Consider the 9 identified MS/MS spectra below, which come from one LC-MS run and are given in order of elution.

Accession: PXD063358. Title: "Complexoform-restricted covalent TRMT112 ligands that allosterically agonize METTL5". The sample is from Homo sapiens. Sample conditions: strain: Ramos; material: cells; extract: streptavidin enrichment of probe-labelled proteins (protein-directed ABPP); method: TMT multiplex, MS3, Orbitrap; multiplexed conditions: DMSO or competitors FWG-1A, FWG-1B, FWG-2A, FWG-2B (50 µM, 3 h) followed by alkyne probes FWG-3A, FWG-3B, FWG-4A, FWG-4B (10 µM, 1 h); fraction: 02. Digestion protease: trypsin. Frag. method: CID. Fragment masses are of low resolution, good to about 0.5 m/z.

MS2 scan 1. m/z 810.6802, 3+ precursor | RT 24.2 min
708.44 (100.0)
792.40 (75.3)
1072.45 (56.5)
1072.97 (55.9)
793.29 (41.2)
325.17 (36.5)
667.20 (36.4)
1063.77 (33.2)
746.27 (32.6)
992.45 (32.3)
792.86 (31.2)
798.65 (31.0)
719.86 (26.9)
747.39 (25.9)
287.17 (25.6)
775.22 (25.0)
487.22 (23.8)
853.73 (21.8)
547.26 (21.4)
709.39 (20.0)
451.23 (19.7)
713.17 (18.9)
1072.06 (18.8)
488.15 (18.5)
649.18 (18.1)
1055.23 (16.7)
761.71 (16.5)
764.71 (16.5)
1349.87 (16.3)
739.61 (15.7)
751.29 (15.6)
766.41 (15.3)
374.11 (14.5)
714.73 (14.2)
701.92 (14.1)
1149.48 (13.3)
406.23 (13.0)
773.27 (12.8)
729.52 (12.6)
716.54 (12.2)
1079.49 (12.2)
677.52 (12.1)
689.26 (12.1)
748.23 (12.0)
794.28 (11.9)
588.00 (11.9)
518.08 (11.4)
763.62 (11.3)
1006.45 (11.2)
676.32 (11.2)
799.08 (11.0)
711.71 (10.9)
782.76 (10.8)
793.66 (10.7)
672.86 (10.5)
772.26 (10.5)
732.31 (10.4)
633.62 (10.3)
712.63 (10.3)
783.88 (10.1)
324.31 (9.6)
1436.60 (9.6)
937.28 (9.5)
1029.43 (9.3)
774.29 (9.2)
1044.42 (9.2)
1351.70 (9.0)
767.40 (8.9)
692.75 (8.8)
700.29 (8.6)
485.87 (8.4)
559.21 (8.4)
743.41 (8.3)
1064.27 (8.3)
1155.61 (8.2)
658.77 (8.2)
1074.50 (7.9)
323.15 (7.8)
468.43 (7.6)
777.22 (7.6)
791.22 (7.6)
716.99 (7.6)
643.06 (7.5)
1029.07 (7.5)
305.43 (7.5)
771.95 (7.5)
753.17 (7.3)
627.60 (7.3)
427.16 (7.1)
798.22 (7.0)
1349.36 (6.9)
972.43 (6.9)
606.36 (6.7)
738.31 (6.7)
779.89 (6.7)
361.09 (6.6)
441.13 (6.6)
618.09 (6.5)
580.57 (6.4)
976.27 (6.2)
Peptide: [TMTpro]-TSSQPGSGDTESGSC[Carbamidomethyl]EANSPGN
Est. probability: 90%
Formula: C87[13C]7H149N27[15N]2O44S
Monoisotopic mass: 2429.0209 Da
Precursor neutral mass: 2429.019 Da
Ions assigned:
  287.17 y3
  374.11 y4
  406.23 b1
  559.21 y6
  580.57 b3
  676.32 b11 2+
  708.44 b4
  709.39 b4 13C
  719.86 b12 2+
  739.61 b13-H2O 2+
  992.45 y10
  1006.45 b8
  1029.07 b18 2+
  1063.77 b19-H2O 2+
  1072.45 b19 2+
  1079.49 y11
  1149.48 b21 2+
  1351.70 b11

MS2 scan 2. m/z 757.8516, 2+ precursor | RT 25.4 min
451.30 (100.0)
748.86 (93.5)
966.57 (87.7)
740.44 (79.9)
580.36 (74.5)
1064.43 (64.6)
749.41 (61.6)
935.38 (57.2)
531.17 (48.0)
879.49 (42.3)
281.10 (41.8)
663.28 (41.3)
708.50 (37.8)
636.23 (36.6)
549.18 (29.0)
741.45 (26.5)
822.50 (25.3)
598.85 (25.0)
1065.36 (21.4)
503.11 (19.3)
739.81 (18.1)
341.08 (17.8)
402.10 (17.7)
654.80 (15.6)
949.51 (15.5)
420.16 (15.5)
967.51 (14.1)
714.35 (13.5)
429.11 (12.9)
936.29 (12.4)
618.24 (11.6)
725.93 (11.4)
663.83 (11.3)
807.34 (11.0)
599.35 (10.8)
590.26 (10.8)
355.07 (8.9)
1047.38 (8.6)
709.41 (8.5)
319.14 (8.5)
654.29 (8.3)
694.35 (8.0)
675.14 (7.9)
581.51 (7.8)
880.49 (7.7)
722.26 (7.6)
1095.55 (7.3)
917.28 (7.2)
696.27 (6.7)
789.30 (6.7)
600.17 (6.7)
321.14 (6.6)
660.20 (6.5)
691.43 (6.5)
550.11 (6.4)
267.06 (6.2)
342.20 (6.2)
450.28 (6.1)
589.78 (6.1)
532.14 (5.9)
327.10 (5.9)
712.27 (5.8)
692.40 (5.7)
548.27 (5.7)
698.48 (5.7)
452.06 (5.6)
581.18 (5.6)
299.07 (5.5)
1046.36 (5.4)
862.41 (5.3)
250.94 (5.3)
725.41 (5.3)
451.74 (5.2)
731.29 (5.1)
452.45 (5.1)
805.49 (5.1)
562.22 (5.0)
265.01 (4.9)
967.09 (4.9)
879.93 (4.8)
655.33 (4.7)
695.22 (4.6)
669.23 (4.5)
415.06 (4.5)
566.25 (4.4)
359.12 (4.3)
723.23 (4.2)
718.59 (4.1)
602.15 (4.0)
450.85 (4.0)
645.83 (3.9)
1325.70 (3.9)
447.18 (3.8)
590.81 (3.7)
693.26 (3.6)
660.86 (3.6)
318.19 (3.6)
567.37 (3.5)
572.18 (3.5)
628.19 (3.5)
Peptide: [Acetyl]-M[Oxidation]ETESGNQEK[TMTpro]
Est. probability: 99%
Formula: C54[13C]7H100N14[15N]2O26S
Monoisotopic mass: 1513.6891 Da
Precursor neutral mass: 1513.689 Da
Ions assigned:
  319.14 b2
  402.10 b3-H2O
  420.16 b3
  451.30 y1
  531.17 b4-H2O
  532.14 b4-H2O 13C
  548.27 y7 2+
  549.18 b4
  550.11 b4 13C
  580.36 y2
  581.18 y2 13C
  598.85 y8 2+
  618.24 b5-H2O
  636.23 b5
  663.28 y9 2+
  691.43 y3-NH3
  708.50 y3
  709.41 y3 13C
  748.86 precursor-H2O 2+
  789.30 b7-H2O
  805.49 y4-NH3
  807.34 b7
  822.50 y4
  879.49 y5
  917.28 b8-H2O
  935.38 b8
  936.29 b8 13C
  949.51 y6-NH3
  966.57 y6
  1046.36 b9-H2O
  1047.38 b9-NH3
  1064.43 b9
  1065.36 b9 13C
  1095.55 y7
  1325.70 y9

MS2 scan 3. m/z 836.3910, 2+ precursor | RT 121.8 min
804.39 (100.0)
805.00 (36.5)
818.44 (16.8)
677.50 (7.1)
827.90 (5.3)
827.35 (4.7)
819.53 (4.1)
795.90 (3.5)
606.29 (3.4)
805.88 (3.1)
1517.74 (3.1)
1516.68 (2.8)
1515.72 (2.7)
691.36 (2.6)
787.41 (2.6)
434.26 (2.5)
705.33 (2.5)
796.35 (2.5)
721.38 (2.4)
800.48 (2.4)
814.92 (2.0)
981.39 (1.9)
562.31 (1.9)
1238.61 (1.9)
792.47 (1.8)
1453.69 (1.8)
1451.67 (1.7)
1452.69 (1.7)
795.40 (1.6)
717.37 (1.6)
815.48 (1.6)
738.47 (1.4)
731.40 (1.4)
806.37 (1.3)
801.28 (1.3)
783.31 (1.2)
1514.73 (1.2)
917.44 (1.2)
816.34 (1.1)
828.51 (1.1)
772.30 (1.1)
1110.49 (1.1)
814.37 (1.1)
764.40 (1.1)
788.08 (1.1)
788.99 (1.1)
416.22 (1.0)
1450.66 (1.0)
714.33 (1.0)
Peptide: [TMTpro]-EQESC[Carbamidomethyl]NM[Oxidation]ANIR
Est. probability: 90%
Formula: C59[13C]7H111N19[15N]2O25S2
Monoisotopic mass: 1670.7677 Da
Precursor neutral mass: 1670.767 Da
Ions assigned:
  434.26 b1
  691.36 b3
  827.35 precursor-H2O 2+

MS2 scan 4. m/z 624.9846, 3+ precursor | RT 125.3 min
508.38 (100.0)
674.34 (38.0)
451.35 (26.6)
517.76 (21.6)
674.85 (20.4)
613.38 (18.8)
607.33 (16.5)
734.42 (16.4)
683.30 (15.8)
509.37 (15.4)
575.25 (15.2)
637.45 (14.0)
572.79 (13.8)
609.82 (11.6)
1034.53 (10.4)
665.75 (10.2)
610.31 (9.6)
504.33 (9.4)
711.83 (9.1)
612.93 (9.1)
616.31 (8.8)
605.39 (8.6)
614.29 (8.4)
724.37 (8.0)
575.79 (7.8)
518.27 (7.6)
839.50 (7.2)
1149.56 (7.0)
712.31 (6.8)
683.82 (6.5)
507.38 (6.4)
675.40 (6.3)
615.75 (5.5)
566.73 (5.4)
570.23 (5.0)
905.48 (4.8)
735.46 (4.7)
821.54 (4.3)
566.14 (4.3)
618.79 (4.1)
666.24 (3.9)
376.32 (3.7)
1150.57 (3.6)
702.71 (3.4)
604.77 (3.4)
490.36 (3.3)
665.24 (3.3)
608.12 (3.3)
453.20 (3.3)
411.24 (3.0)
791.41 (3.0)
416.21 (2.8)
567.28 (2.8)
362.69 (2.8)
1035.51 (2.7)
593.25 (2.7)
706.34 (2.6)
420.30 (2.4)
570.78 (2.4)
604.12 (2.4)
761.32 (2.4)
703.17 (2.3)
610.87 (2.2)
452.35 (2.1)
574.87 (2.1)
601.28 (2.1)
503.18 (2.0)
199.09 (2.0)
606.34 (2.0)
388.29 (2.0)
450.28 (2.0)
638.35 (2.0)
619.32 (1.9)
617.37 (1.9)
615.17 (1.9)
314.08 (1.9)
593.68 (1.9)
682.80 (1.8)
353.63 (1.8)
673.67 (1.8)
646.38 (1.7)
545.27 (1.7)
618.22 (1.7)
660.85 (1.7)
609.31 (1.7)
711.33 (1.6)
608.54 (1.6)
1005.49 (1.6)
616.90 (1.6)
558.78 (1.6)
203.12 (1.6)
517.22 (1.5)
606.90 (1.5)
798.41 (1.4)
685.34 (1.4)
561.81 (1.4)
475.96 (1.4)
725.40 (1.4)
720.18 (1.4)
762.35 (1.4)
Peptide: [TMTpro]-AQTEGNEDSEGK[TMTpro]
Est. probability: 99%
Formula: C64[13C]14H127N17[15N]4O31
Monoisotopic mass: 1871.9358 Da
Precursor neutral mass: 1871.932 Da
Ions assigned:
  362.69 y4 2+
  376.32 b1
  420.30 y5 2+
  451.35 y1
  452.35 y1 13C
  490.36 y2-H2O
  504.33 b2
  508.38 y2
  509.37 y2 13C
  517.76 b7 2+
  570.23 y8 2+
  575.25 b8 2+
  605.39 b3
  606.34 b3 13C
  609.82 b9-H2O 2+
  618.79 b9 2+
  637.45 y3
  638.35 y3 13C
  674.34 b10-H2O 2+
  683.30 b10 2+
  711.83 b11 2+
  724.37 y4
  725.40 y4 13C
  734.42 b4
  735.46 b4 13C
  791.41 b5
  821.54 y5-H2O
  839.50 y5
  905.48 b6
  1034.53 b7
  1035.51 b7 13C
  1149.56 b8
  1150.57 b8 13C

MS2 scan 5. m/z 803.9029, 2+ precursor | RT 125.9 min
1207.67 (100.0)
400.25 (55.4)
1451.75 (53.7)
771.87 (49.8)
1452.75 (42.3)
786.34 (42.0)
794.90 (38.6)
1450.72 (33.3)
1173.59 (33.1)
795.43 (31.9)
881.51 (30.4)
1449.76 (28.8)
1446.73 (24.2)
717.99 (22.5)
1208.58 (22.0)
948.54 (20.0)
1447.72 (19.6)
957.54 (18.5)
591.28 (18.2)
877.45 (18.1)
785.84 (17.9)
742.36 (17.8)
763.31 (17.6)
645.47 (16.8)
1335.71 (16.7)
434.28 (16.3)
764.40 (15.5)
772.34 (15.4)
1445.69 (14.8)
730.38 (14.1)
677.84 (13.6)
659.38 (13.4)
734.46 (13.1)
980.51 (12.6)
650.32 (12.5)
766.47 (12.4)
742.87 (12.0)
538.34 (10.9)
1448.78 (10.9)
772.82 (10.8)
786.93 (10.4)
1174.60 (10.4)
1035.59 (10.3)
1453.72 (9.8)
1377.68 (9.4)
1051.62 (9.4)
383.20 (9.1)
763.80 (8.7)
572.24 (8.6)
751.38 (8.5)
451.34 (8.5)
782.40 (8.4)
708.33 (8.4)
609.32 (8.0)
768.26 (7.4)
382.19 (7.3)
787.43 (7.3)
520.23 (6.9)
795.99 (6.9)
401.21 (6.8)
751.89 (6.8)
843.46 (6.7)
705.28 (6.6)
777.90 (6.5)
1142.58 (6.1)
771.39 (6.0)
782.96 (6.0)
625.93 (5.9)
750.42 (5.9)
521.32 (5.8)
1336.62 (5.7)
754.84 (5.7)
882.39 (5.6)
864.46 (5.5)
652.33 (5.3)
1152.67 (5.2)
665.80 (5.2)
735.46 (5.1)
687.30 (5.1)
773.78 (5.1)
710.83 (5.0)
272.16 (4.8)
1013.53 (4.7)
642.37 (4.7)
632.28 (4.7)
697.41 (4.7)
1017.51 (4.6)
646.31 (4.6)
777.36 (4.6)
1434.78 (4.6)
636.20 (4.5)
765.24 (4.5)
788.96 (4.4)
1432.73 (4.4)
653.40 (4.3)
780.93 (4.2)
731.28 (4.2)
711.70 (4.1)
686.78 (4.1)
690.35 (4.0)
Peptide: [TMTpro]-ESENLASGDQPR
Est. probability: 99%
Formula: C59[13C]7H108N18[15N]2O26
Monoisotopic mass: 1605.7919 Da
Precursor neutral mass: 1605.791 Da
Ions assigned:
  272.16 y2
  382.19 y3-H2O
  383.20 y3-NH3
  400.25 y3
  401.21 y3 13C
  434.28 b1
  521.32 b2
  572.24 y5
  632.28 b3-H2O
  642.37 y6-NH3
  650.32 b3
  659.38 y6
  730.38 y7
  731.28 y7 13C
  764.40 b4
  765.24 b4 13C
  794.90 precursor-H2O 2+
  843.46 y8
  877.45 b5
  948.54 b6
  957.54 y9
  1017.51 b7-H2O
  1035.59 b7
  1173.59 y11
  1174.60 y11 13C
  1207.67 b9
  1208.58 b9 13C
  1335.71 b10
  1336.62 b10 13C
  1432.73 b11

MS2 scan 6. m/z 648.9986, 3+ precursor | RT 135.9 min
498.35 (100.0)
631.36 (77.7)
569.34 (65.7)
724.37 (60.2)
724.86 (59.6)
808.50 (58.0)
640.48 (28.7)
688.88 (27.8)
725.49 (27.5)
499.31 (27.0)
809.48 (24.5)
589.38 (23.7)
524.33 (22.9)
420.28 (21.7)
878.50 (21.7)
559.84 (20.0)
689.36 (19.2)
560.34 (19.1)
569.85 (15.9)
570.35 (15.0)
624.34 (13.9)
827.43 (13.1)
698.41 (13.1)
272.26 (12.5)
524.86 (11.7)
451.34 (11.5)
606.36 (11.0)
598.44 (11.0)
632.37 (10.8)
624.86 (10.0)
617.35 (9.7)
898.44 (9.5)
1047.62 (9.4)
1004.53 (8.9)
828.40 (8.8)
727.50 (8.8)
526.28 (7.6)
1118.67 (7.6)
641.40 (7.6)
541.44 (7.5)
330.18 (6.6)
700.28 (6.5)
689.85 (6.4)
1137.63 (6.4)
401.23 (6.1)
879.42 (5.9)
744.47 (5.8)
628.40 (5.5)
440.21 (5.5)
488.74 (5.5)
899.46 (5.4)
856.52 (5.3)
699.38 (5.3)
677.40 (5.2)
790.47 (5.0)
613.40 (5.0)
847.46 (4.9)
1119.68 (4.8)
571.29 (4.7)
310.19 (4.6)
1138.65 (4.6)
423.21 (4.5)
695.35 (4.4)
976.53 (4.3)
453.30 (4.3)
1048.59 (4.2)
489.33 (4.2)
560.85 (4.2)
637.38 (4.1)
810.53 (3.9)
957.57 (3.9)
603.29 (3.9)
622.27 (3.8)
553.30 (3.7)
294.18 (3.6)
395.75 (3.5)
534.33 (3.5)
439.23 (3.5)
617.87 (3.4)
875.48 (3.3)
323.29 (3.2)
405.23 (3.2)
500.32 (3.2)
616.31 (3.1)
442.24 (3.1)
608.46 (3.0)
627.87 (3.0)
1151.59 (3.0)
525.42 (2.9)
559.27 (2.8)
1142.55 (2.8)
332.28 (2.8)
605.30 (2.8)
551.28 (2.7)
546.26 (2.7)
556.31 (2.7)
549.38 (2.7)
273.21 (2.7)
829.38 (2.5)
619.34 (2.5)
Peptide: [TMTpro]-SSESLPAAAEEAPEPR
Est. probability: 99%
Formula: C76[13C]7H134N20[15N]2O31
Monoisotopic mass: 1943.9761 Da
Precursor neutral mass: 1943.974 Da
Ions assigned:
  272.26 y2
  401.23 y3
  451.34 a2
  498.35 y4
  499.31 y4 13C
  524.33 b8 2+
  559.84 b9 2+
  569.34 y5
  608.46 b3
  624.34 b10 2+
  677.40 b4-H2O
  688.88 b11 2+
  695.35 b4
  698.41 y6
  699.38 y6 13C
  724.37 b12 2+
  790.47 b5-H2O
  808.50 b5
  827.43 y7
  828.40 y7 13C
  898.44 y8
  899.46 y8 13C
  976.53 b7
  1047.62 b8
  1048.59 b8 13C
  1118.67 b9
  1119.68 b9 13C
  1137.63 y11
  1138.65 y11 13C

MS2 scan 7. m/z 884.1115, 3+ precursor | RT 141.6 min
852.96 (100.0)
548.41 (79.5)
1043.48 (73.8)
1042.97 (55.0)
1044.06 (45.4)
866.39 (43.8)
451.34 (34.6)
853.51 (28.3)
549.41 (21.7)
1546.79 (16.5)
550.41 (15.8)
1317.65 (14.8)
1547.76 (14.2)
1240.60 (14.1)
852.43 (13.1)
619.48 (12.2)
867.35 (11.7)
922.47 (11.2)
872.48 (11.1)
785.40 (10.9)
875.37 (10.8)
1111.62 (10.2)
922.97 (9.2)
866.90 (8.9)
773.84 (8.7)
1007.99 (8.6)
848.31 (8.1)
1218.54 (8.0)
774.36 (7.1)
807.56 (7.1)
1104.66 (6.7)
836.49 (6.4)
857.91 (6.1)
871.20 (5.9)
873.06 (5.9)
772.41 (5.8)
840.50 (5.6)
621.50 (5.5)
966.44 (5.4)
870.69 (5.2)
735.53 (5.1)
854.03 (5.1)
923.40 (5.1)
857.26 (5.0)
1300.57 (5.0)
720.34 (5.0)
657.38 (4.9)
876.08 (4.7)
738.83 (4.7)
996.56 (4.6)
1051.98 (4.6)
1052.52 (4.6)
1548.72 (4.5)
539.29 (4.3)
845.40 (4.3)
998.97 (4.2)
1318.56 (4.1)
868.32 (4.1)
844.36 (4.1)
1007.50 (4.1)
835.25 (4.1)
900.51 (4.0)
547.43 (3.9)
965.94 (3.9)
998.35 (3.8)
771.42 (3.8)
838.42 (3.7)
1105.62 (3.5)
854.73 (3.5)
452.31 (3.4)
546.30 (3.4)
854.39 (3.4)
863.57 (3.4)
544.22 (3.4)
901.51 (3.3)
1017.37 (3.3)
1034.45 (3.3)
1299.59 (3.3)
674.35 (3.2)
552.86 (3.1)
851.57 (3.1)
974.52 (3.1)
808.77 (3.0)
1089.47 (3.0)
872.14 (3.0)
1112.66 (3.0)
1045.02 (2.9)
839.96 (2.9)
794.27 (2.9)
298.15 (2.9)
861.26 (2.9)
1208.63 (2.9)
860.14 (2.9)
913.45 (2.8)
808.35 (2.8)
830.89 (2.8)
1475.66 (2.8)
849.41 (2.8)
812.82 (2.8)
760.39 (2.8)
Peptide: [TMTpro]-EEPVEEAEEEAPEASTAPK[TMTpro]
Est. probability: 99%
Formula: C101[13C]14H182N22[15N]4O44
Monoisotopic mass: 2649.3154 Da
Precursor neutral mass: 2649.313 Da
Ions assigned:
  451.34 y1
  452.31 y1 13C
  548.41 y2
  549.41 y2 13C
  619.48 y3
  773.84 b11 2+
  807.56 y5
  922.47 b14 2+
  1042.97 b17-H2O 2+
  1104.66 y8
  1105.62 y8 13C
  1475.66 b10
  1546.79 b11
  1547.76 b11 13C

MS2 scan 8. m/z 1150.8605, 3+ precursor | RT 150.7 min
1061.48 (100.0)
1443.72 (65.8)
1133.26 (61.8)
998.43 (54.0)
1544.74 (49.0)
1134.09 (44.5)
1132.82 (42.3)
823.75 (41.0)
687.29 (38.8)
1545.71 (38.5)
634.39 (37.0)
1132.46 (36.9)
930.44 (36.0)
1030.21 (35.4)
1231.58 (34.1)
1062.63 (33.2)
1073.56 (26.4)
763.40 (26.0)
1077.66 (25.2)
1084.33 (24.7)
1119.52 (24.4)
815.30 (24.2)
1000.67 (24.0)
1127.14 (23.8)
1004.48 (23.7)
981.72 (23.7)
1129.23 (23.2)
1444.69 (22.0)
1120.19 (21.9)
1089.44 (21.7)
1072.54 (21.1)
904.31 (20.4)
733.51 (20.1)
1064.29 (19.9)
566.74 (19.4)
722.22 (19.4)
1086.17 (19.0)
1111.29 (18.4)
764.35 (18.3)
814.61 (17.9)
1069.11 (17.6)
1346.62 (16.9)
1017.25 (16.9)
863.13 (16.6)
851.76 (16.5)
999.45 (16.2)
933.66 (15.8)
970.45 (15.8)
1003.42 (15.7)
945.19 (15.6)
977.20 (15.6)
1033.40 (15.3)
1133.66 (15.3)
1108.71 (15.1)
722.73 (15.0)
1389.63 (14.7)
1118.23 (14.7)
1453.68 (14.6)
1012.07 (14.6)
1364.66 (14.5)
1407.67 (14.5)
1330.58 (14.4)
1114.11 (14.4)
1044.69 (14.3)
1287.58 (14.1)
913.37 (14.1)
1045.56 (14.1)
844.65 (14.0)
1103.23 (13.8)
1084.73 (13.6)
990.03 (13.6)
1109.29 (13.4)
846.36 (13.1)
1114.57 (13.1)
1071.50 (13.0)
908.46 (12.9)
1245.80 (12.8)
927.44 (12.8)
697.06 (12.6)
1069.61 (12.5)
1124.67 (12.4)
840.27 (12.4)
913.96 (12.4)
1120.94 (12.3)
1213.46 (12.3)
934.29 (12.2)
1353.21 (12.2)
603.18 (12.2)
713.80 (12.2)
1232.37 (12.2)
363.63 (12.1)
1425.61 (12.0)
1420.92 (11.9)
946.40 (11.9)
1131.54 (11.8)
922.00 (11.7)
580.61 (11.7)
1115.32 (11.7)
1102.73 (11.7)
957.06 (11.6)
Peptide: [TMTpro]-TVEEPSNPEASSSTSVTPDVSDNEPDHYR
Est. probability: 90%
Formula: C137[13C]7H221N37[15N]2O59
Monoisotopic mass: 3449.5667 Da
Precursor neutral mass: 3449.560 Da
Ions assigned:
  634.39 b3
  687.29 y5
  763.40 b4
  913.37 y7-NH3
  930.44 y7
  1003.42 y18 2+
  1004.48 b17 2+
  1061.48 b7
  1062.63 b7 13C
  1132.46 y9
  1231.58 y10
  1346.62 y11
  1425.61 y12-H2O
  1443.72 y12
  1444.69 y12 13C
  1544.74 y13
  1545.71 y13 13C

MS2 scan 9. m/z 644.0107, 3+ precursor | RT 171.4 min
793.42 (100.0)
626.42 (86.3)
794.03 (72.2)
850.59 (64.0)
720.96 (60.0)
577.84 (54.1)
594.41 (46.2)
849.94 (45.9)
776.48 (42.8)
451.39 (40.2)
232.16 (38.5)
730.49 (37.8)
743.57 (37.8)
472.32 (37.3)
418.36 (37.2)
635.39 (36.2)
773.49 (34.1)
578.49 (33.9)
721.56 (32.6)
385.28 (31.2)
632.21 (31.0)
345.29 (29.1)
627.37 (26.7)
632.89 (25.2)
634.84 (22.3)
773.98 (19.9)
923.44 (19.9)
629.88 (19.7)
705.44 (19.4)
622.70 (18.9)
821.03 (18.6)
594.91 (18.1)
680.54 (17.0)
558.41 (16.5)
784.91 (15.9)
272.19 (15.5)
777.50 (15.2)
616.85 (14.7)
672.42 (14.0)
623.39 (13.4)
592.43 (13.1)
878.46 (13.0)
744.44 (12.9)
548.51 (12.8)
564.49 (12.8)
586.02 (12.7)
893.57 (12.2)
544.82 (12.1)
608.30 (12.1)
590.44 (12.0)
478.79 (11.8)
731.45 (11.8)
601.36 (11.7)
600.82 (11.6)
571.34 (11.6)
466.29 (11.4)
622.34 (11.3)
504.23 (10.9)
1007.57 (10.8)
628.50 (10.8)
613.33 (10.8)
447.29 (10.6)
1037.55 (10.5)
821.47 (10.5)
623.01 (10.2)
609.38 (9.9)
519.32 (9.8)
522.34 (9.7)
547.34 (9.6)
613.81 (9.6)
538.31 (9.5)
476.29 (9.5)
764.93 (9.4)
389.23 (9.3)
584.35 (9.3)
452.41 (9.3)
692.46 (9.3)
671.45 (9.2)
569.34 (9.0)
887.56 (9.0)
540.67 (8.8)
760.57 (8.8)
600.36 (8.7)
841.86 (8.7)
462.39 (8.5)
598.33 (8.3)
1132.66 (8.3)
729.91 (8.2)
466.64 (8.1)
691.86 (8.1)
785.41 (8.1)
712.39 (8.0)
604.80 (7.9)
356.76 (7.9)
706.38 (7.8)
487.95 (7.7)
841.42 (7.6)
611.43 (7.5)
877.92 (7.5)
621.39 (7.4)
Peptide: [TMTpro]-LPSQYNFAM[Oxidation]NVLGR
Est. probability: 90%
Formula: C80[13C]7H137N21[15N]2O24S
Monoisotopic mass: 1929.0103 Da
Precursor neutral mass: 1929.010 Da
Ions assigned:
  232.16 y2
  345.29 y3
  418.36 b1
  462.39 y8 2+
  519.32 y9 2+
  558.41 y5
  577.84 b7 2+
  600.82 y10 2+
  613.33 b8 2+
  705.44 y6
  706.38 y6 13C
  712.39 b4-H2O
  730.49 b4
  731.45 b4 13C
  776.48 y7
  777.50 y7 13C
  793.42 b11 2+
  849.94 b12 2+
  878.46 b13 2+
  893.57 b5
  923.44 y8
  1007.57 b6
  1037.55 y9